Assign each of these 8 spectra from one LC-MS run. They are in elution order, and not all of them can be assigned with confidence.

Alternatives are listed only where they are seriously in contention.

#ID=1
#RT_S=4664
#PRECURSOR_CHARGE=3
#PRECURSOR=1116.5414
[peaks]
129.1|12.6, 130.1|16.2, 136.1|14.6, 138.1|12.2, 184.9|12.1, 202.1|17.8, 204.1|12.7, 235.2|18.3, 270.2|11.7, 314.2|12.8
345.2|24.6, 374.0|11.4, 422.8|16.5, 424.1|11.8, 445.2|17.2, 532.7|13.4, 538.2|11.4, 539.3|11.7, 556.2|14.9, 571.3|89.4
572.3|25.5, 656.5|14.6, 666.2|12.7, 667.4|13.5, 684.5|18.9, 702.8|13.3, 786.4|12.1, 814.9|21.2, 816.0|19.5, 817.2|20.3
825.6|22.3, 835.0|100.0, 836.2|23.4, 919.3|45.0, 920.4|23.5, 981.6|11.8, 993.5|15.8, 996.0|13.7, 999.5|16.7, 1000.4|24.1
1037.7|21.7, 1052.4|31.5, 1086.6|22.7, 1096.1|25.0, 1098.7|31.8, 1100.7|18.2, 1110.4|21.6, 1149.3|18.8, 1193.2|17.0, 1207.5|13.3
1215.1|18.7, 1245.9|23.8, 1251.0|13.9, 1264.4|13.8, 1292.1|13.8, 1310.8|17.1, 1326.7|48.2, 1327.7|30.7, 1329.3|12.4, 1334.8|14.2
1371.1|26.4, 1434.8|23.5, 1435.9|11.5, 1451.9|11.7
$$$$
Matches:
1. TTELYSPQLGTKDEDPHTSDLVGGLMTDGLR as its M+1 isotope	strong, 90%
Theoretical neutral mass: 3345.6035 Da
Bond coverage: 6 of 30
Organism: Mus musculus
Peak labels:
m/z 345.2: y3
m/z 919.3: y9
m/z 786.4: y15^2
m/z 835.0: y16^2
m/z 1326.7: y25^2
m/z 1451.9: y27^2
m/z 445.2: b4
m/z 1215.1: b22^2
m/z 270.2: y2-H2O
m/z 314.2: b3-H2O
m/z 667.4: y13^2 or a6
m/z 1434.8: y14 or b13
m/z 1110.4: parent-H2O^3
m/z 136.1: imm Y

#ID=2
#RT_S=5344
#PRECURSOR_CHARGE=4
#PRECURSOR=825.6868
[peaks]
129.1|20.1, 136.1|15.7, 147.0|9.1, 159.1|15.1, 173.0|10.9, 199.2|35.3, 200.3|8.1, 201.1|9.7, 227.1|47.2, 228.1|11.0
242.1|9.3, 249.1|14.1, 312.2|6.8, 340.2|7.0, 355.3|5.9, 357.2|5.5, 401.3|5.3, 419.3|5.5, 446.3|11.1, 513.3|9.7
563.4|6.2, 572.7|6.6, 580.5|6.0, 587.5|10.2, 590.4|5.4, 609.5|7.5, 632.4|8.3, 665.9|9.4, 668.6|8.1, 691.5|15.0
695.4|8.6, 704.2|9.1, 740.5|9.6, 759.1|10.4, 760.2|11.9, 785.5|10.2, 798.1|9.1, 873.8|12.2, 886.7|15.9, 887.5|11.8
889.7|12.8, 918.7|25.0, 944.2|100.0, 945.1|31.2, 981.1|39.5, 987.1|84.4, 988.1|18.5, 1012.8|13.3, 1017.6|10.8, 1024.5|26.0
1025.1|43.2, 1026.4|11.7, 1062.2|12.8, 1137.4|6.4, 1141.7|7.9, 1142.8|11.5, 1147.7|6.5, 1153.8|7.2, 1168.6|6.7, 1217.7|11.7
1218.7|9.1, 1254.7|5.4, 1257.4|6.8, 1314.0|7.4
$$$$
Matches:
1. LLIQGDSSGRLNIWNIADIAEKQEADEGLK as its M+3 isotope	very strong, 98%
Theoretical neutral mass: 3295.7048 Da
Bond coverage: 13 of 29
Organism: Mus musculus
Peak labels:
m/z 147.0: y1
m/z 446.3: y4
m/z 632.4: y6
m/z 1017.6: y9
m/z 1217.7: y11
m/z 609.5: y11^2
m/z 665.9: y12^2
m/z 759.1: y14^2
m/z 886.7: y24^3
m/z 944.2: y26^3
m/z 1024.5: y28^3
m/z 1062.2: y29^3
m/z 227.1: b2
m/z 340.2: b3
m/z 1254.7: b12
m/z 129.1: y1-H2O
m/z 242.1: y2-H2O
m/z 199.2: a2
m/z 312.2: a3
m/z 159.1: imm W
m/z 1218.7: y11+i

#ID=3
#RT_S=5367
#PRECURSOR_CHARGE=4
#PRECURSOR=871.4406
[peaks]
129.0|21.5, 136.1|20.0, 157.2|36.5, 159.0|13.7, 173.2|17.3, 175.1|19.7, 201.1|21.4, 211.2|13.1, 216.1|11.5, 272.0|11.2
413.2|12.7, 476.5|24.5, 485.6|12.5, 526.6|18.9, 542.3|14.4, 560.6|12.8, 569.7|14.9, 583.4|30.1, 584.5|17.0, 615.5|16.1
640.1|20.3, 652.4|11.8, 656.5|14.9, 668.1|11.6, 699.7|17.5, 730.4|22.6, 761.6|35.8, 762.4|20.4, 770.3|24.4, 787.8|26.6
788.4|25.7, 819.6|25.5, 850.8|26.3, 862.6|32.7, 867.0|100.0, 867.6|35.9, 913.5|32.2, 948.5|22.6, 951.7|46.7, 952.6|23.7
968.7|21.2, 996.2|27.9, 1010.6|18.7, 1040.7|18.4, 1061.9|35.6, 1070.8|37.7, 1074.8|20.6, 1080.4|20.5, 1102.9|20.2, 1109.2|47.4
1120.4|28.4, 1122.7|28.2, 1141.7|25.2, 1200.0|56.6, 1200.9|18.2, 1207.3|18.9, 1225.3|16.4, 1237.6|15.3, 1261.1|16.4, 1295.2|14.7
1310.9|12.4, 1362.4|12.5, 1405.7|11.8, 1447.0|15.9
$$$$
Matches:
1. RSENEEFVEVGRLGPSDYFGEIALLMNRPR as its M+2 isotope	moderate, 80%
2. none of these	very weak, 20%
Peak labels:
m/z 175.1: y1
m/z 272.0: y2
m/z 542.3: y4
m/z 968.7: y17^2
m/z 1295.2: y23^2
m/z 1109.2: y29^3
m/z 1120.4: b9
m/z 850.8: b15^2
m/z 951.7: b17^2
m/z 1200.0: b21^2
m/z 1070.8: b28^3
m/z 157.2: y1-H2O
m/z 1122.7: y20-H2O^2
m/z 216.1: a2
m/z 136.1: imm Y

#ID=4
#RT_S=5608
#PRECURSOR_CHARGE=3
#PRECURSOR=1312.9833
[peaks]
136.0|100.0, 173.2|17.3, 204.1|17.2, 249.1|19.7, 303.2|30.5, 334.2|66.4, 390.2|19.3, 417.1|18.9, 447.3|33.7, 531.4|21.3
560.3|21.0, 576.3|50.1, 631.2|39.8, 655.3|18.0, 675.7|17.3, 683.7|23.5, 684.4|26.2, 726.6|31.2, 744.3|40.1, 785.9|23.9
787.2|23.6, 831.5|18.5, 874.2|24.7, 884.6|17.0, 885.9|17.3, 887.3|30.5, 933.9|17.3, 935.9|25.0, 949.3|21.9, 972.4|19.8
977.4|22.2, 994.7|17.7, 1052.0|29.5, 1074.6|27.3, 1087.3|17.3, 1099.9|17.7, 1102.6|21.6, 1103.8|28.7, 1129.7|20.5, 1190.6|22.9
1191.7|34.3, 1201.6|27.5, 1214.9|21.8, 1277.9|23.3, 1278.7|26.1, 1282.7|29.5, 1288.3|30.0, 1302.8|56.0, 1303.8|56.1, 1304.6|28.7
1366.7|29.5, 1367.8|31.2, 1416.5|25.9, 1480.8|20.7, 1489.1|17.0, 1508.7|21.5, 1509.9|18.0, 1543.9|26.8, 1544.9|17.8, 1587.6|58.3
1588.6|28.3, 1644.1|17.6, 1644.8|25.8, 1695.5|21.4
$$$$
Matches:
1. GLYLTTISATDEDSGKNADIVYQLGPNASFFDLDRK as its M+2 isotope	weak, 50%
2. GLYLTTISATDEDSGKN[Deamidated]ADIVYQLGPNASFFDLDRK as its M+1 isotope	very weak, 35%
3. none of these	very weak, 15%
Organism: Mus musculus
Peak labels (top candidate):
m/z 303.2: y2
m/z 531.4: y4
m/z 655.3: y11^2
m/z 1366.7: y12
m/z 885.9: y15^2
m/z 935.9: y16^2
m/z 933.9: y25^3
m/z 972.4: y26^3
m/z 1543.9: y28^2
m/z 1587.6: y29^2
m/z 1644.1: y30^2
m/z 1201.6: y33^3
m/z 334.2: b3
m/z 447.3: b4
m/z 977.4: b19^2
m/z 831.5: b8-H2O
m/z 136.0: imm Y
m/z 1367.8: y12+i

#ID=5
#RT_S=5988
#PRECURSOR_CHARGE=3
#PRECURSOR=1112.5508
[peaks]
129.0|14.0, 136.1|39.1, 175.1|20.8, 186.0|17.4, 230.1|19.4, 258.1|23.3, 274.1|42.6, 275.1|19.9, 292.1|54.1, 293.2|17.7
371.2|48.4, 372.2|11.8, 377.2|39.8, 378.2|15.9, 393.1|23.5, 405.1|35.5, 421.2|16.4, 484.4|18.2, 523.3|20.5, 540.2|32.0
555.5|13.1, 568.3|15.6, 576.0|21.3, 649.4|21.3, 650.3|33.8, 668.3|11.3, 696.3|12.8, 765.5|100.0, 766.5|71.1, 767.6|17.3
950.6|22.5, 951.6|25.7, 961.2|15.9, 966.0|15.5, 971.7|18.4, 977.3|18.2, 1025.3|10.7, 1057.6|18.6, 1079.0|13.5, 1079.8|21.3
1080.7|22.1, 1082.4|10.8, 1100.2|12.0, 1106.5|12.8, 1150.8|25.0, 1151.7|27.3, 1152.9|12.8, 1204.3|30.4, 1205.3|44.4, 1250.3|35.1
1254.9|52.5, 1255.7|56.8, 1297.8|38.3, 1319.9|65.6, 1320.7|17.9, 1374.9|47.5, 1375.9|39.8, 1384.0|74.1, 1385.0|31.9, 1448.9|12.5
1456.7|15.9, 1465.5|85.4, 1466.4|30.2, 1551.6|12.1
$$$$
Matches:
1. FSGLYQETCSDLYVTCQVFAEGKPLALPVR as its M+1 isotope	moderate, 80%
2. FSGLYQETCSDLYVTCQ[Deamidated]VFAEGKPLALPVR	very weak, 5%
3. none of these	very weak, 15%
Organism: Mus musculus
Peak labels (top candidate):
m/z 175.1: y1
m/z 274.1: y2
m/z 371.2: y3
m/z 484.4: y4
m/z 765.5: y7
m/z 950.6: y9
m/z 1150.8: y11
m/z 576.0: y11^2
m/z 1297.8: y12
m/z 649.4: y12^2
m/z 1205.3: y22^2
m/z 1255.7: y23^2
m/z 1319.9: y24^2
m/z 1384.0: y25^2
m/z 1465.5: y26^2
m/z 292.1: b3
m/z 405.1: b4
m/z 568.3: b5
m/z 696.3: b6
m/z 1456.7: y26-H2O^2
m/z 377.2: a4
m/z 540.2: y10^2 or a5
m/z 668.3: y6 or a6
m/z 1106.5: parent-H2O^3
m/z 136.1: imm Y
m/z 372.2: y3+i

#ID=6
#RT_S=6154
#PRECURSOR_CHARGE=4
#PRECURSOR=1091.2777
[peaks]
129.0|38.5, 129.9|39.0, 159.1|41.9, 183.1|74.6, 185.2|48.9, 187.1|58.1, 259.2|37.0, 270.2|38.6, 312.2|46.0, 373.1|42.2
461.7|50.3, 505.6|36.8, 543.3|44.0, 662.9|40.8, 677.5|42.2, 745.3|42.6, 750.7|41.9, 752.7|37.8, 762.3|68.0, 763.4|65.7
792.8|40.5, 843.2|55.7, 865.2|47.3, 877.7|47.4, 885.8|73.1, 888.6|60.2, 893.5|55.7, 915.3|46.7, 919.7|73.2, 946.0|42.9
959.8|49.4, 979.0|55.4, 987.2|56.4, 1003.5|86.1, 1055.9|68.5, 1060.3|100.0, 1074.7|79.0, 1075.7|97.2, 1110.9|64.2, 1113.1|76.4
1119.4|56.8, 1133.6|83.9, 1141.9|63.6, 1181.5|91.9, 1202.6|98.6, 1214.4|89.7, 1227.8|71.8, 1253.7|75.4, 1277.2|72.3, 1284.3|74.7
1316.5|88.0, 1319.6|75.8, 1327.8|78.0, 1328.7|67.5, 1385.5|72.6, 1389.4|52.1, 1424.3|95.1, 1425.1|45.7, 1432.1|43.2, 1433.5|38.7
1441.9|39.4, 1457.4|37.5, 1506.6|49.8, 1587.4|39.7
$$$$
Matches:
1. IHPVLFSQALESMEGYCYRDNISVEEFQAQINTASLEK as its M+2 isotope	moderate, 80%
2. none of these	very weak, 20%
Peak labels:
m/z 762.3: y7
m/z 1003.5: y9
m/z 1074.7: y10
m/z 1202.6: y11
m/z 1113.1: b19^2
m/z 1227.8: b21^2
m/z 1284.3: b22^2
m/z 1327.8: b23^2
m/z 1441.9: b25^2
m/z 1506.6: b26^2
m/z 129.0: y1-H2O

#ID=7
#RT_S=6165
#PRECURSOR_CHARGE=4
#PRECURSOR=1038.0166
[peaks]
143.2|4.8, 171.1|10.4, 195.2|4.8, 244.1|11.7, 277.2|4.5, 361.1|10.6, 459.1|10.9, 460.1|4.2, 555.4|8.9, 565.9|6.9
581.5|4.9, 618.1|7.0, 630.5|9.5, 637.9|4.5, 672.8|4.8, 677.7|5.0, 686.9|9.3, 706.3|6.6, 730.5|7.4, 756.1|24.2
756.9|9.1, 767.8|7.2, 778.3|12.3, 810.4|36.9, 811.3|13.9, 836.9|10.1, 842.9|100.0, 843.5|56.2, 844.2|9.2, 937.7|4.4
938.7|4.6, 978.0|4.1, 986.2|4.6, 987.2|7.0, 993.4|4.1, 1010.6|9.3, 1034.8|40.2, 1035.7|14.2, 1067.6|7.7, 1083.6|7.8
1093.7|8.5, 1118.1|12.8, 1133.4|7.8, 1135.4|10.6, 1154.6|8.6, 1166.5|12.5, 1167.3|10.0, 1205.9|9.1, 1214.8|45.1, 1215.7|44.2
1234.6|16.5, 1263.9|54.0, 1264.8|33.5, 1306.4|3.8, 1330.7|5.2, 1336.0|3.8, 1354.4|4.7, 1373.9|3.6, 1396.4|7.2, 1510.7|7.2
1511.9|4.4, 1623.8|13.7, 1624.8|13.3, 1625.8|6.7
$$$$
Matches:
1. VAAETDFSKGLDFEIPPPS[Phospho]PPLNLHELSGPAEGTPLTPK	very strong, 98%
Theoretical neutral mass: 4148.0395 Da
Bond coverage: 14 of 38
Organism: Mus musculus
Peak labels:
m/z 244.1: y2
m/z 555.4: y5
m/z 1010.6: y10
m/z 1067.6: y11
m/z 1154.6: y12
m/z 937.7: y18^2
m/z 986.2: y19^2
m/z 1034.8: y20^2
m/z 1118.1: y21^2
m/z 778.3: y22^3
m/z 1263.9: y24^2
m/z 842.9: y24^3
m/z 171.1: b2
m/z 1234.6: b12
m/z 618.1: b12^2
m/z 1510.7: b14
m/z 756.1: b14^2
m/z 1623.8: b15
m/z 836.9: y24-H2O^3
m/z 1336.0: y26-H3PO4^2
m/z 143.2: a2
m/z 706.3: a7
m/z 810.4: y23^3 or y24-H3PO4^3
m/z 1214.8: y24-H3PO4^2 or y23^2
m/z 1624.8: b15+i

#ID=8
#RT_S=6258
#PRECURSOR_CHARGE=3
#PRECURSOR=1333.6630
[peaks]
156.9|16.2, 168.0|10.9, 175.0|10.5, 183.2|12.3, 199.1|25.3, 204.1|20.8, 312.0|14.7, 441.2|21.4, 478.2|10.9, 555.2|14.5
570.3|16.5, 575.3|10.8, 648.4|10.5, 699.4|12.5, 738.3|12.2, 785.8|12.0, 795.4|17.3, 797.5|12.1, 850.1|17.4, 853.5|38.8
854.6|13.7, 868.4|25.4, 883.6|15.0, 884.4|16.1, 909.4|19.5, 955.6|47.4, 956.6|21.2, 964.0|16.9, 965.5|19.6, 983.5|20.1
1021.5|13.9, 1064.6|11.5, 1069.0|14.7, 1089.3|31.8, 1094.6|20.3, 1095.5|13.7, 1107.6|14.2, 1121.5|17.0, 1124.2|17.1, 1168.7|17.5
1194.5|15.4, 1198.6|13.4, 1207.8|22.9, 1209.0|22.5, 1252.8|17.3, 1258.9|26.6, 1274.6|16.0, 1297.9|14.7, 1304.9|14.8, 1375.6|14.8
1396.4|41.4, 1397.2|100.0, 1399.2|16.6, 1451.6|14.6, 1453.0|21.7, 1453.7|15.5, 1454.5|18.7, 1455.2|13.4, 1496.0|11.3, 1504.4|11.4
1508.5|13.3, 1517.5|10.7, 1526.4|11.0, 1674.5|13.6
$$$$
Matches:
1. IIPTLEEGLQLPSPTATSQLPLESDAVECLN[Deamidated]YQHYK	moderate, 80%
2. none of these	very weak, 20%
Peak labels:
m/z 575.3: y4
m/z 738.3: y5
m/z 1198.6: y9
m/z 955.6: y16^2
m/z 1396.4: y25^2
m/z 1453.7: y26^2
m/z 1094.6: b10
m/z 1207.8: b11
m/z 1258.9: b24^2
m/z 853.5: y6 or b8
m/z 1304.9: b12 or y23^2
m/z 1508.5: b29-H2O^2 or y27-H2O^2
m/z 1517.5: y27^2 or b29^2
m/z 1095.5: b10+i

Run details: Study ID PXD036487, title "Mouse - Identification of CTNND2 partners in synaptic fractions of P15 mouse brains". The sample was obtained from Mus musculus. Experimental condition: strain: Swiss; material: brain synaptic membrane fraction; time: postnatal day 15. Digest: trypsin. Instrument used: Orbitrap Fusion. Fragmentation used: HCD. Expect fragment mass errors of up to 0.5 m/z.